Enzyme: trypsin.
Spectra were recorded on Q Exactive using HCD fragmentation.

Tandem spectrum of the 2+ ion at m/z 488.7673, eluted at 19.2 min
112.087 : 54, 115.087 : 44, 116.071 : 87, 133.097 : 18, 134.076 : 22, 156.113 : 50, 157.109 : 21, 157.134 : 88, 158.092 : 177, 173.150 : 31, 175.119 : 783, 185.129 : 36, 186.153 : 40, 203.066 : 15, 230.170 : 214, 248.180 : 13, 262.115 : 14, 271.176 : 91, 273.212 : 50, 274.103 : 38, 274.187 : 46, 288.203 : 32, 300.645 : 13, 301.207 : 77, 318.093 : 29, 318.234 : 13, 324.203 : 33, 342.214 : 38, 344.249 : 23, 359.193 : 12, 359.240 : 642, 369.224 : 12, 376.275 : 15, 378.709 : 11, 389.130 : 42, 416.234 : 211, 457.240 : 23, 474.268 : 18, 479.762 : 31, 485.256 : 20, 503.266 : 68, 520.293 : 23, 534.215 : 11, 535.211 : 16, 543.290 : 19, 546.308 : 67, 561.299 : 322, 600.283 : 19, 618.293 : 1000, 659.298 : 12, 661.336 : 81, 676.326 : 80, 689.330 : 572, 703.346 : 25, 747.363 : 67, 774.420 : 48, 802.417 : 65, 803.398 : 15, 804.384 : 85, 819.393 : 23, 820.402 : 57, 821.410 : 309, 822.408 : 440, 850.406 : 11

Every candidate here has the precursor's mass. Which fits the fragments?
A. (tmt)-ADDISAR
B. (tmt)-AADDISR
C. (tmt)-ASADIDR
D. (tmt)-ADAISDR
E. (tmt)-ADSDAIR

Answer: E

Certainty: firm
Fragment assignments: R-NH3 immonium (112.087), y1-H2O (157.109), AI-CO internal (157.134), y1-NH3 (158.092), y1 (175.119), AI internal (185.129), DS internal (203.066), cleaved tag (230.170), y2-NH3 (271.176), a1 (273.212), SDA internal (274.103), y2 (288.203), b1 (301.207), DSD internal (318.093), y3-NH3 (342.214), y3 (359.240), DSDA internal (389.130), b2 (416.234), y4-NH3 (457.240), y4 (474.268), precursor-H2O 2+ (479.762), b3-H2O (485.256), b3 (503.266), y5-H2O (543.290), y5 (561.299), b4-H2O (600.283), b4 (618.293), y6-NH3 (659.298), a5 (661.336), y6 (676.326), b5 (689.330), a6 (774.420), b6 (802.417)